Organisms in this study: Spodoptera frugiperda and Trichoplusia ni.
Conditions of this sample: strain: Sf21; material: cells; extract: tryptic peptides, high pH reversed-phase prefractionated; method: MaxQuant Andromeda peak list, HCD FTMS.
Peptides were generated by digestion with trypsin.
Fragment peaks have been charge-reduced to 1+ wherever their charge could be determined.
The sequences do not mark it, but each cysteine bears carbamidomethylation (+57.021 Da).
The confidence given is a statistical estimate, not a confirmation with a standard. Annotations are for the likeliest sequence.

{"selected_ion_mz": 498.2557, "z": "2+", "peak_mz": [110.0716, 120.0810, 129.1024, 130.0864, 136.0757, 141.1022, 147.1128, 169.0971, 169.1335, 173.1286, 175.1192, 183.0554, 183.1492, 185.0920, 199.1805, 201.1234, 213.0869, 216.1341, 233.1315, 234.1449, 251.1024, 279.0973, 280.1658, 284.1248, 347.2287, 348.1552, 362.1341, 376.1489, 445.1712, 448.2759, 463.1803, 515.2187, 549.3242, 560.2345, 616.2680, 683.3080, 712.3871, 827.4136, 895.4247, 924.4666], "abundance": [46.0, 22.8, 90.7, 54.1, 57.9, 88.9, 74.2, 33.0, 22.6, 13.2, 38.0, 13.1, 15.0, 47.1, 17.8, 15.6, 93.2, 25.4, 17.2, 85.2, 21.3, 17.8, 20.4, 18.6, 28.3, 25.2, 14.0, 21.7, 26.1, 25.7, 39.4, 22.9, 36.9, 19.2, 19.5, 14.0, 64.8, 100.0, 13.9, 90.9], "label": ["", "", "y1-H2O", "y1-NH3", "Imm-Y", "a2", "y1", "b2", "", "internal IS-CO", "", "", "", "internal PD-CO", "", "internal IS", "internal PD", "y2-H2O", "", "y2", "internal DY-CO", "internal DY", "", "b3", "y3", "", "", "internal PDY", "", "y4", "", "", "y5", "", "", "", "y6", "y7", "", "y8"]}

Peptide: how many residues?
Length: 9 residues.

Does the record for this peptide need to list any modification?
No reportable modification.

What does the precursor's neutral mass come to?
The value is 994.497 Da, the product of (m/z − 1.00728) and 2.

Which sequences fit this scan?
APDYTTISK (very strong, 99%)

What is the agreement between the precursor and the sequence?
The calculated m/z is 498.2558, so the error is -0.3 ppm.

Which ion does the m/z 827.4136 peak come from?
Peak at m/z 827.4136, assigned y7: the last 7 residues (DYTTISK), charge 1+.

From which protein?
YLP motif-containing protein 1 (LOC118267444, A0A9R0EIS7, Spodoptera frugiperda), residues 498 to 506; the same sequence is also encoded elsewhere (other genes: 1).

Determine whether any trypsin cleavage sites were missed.
Missed sites: 0.